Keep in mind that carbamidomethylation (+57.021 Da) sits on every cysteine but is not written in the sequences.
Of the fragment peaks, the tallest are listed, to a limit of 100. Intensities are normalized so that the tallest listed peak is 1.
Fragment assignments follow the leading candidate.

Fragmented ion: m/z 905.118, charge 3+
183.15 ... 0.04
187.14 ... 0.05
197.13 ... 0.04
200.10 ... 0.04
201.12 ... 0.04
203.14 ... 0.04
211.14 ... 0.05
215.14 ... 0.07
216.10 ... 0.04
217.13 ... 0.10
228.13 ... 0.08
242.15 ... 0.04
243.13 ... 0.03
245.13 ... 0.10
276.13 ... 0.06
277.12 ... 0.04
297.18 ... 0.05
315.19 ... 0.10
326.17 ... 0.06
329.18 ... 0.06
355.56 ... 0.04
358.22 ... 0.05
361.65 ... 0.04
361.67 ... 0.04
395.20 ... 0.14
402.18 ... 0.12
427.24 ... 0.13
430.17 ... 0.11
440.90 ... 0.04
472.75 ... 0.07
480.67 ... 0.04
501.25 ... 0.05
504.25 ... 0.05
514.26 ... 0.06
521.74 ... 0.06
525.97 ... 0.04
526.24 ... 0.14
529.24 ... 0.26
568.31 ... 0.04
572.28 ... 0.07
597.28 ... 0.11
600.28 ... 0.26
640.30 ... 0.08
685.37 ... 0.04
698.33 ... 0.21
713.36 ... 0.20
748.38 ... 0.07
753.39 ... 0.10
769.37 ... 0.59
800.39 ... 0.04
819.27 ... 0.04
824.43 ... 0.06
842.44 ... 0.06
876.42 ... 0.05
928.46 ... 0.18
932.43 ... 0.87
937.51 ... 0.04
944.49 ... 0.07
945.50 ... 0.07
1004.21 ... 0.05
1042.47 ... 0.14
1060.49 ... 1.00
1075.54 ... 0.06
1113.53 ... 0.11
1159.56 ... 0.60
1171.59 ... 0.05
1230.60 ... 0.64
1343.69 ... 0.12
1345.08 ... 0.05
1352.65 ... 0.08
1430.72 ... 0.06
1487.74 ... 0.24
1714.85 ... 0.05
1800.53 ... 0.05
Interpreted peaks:
- 395.20: y3
- 526.24: y4
- 597.28: y5
- 698.33: y6
- 769.37: y7
- 932.43: y8
- 1060.49: y9
- 1159.56: y10
- 1230.60: y11
- 1343.69: y12
- 1430.72: y13
- 1487.74: y14
- 1714.85: y17
- 430.17: b4
- 529.24: b5
- 600.28: b6
- 713.36: b7
- 800.39: b8
- 928.46: b10
- 1113.53: b13
- 521.74: y9-H2O²⁺
- 1352.65: b16-H2O
- 216.10: a3
- 402.18: a4
- 501.25: a5
- 572.28: a6
- 685.37: a7
- 200.10: GAA internal
- 201.12: IS internal
- 228.13: VQ internal
- 329.18: AISG internal
Peptide: AGDWVAISGAAGGLGSLAVQYATAMGYR
How sure: 99%
Mods: none
Molecular formula: C120H185N33O37S
Calculated monoisotopic mass: 2712.3330 Da
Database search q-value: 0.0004
Protein: Alcohol dehydrogenase 3, mitochondrial (ADH3, P07246)
Organism: Saccharomyces cerevisiae
Order not fixed by the main ion series: A1-W4, G9-A10, G26-R28

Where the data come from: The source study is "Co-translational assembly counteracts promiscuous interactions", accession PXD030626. The sample material stems from Saccharomyces cerevisiae. Conditions of this sample: material: affinity pull-down eluate. Proteins were proteolysed with trypsin. The experiment used Orbitrap Fusion Lumos as its mass spectrometer. Note that fragments of known charge are reported as if singly charged.